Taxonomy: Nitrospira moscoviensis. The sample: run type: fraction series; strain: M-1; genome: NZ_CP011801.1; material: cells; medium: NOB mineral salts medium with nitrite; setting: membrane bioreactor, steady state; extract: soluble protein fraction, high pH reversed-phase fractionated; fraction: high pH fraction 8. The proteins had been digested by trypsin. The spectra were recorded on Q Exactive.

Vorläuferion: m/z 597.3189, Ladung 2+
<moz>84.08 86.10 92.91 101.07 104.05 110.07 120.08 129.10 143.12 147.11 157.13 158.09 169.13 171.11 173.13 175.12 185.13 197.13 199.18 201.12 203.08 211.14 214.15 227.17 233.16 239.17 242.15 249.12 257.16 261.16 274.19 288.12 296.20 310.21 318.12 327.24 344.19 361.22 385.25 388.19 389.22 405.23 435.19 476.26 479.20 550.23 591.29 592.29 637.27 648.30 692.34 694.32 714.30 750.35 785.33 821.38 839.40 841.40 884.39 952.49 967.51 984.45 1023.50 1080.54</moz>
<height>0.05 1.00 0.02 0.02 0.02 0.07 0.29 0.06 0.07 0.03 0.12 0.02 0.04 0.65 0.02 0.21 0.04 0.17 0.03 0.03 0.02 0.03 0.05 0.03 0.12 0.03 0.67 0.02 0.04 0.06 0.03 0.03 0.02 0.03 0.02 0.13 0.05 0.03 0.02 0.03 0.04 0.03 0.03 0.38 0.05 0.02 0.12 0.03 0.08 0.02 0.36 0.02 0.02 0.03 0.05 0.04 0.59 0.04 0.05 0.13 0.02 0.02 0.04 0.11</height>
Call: LGALFTDAMVR
Certainty: very high, 99%
Modifications: none
Chemical formula: C53H88N14O15S
Error: -3.5 ppm
Backbone bonds with an ion: 10 of 10
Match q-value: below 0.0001
Neutral mass: 1192.623 Da
Peak assignments: 86.10 imm(L/I); 242.15 b3+; 171.11 b2+; 839.40 y7+; 476.26 y4+; 692.34 y6+; 120.08 imm(F); 175.12 y1+; 952.49 y8+; 591.29 y5+; 157.13 internal AL-CO; 233.16 internal LF-CO; 1080.54 y10+; 143.12 a2+; 261.16 internal LF; 214.15 a3+; 185.13 internal AL; 389.22 internal GALF; 257.16 y2-NH3+; 288.12 internal TDA; 405.23 y3+; 274.19 y2+; 435.19 internal FTDA; 158.09 y1-NH3+; 203.08 internal AM; 249.12 internal FT; 104.05 imm(M)